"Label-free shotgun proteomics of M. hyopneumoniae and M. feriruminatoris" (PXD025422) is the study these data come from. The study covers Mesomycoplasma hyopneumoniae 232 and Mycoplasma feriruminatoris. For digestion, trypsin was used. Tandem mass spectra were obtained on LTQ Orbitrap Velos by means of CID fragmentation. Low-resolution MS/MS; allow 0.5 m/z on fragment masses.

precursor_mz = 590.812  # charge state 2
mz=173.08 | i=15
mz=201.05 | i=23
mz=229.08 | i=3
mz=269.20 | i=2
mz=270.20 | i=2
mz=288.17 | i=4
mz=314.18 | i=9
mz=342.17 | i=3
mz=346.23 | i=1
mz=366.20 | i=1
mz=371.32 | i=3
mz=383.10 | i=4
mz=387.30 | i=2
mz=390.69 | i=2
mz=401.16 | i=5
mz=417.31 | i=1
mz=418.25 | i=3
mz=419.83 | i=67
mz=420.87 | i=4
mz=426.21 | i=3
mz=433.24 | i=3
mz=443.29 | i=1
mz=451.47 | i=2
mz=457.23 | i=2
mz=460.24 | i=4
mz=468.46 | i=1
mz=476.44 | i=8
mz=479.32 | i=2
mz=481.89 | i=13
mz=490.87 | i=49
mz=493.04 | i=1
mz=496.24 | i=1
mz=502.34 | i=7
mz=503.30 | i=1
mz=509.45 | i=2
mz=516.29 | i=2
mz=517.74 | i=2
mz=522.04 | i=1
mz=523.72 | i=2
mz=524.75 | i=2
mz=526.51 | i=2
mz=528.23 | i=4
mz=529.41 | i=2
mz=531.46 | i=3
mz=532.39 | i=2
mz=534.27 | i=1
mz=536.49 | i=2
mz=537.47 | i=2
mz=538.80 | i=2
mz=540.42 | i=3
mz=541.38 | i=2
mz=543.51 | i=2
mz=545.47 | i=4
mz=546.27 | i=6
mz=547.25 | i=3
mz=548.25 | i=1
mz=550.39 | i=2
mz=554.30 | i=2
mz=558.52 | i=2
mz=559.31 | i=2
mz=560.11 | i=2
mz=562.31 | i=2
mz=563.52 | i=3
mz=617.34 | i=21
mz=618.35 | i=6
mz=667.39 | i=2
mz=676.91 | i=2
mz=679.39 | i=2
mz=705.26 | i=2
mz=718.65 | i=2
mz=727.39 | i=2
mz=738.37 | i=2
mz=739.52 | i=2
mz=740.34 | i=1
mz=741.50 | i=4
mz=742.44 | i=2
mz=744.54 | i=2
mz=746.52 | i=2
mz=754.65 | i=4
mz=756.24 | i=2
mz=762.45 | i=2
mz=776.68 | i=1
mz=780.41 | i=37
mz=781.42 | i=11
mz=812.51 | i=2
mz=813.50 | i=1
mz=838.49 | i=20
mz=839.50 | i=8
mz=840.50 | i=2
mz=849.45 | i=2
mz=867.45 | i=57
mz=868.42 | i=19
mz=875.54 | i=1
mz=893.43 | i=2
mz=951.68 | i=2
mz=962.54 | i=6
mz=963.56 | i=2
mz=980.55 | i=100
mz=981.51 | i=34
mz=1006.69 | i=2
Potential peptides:
1. TVLSYDDVIR (confidence 99%)
Elemental formula: C52H85N13O18 | Calculated mass: 1179.6136 Da | Matched intensity: 63% | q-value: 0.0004 | Protein match: Protein translocase subunit SecA (secA, Q601A7) | Protein positions: 589-598 | Observed mass: 1179.609 Da | Stretches of unproven order: D7-V8, I9-R10
Fragment annotation: y8 at 980.55, y7 at 867.45, y8++ at 490.87, y6 at 780.41, y8 M+1 at 981.51, b2 at 201.05, y5 at 617.34, y7 M+1 at 868.42, a2 at 173.08, y8-H2O++ at 481.89, y6 M+1 at 781.42, b3 at 314.18, y4 at 502.34, y5 M+1 at 618.35, y8-H2O at 962.54, b5-H2O at 546.27, b4 at 401.16, y2 at 288.17, y9++ at 540.42, b6 at 679.39, y6++ at 390.69, y8-H2O M+1 at 963.56, y4 M+1 at 503.30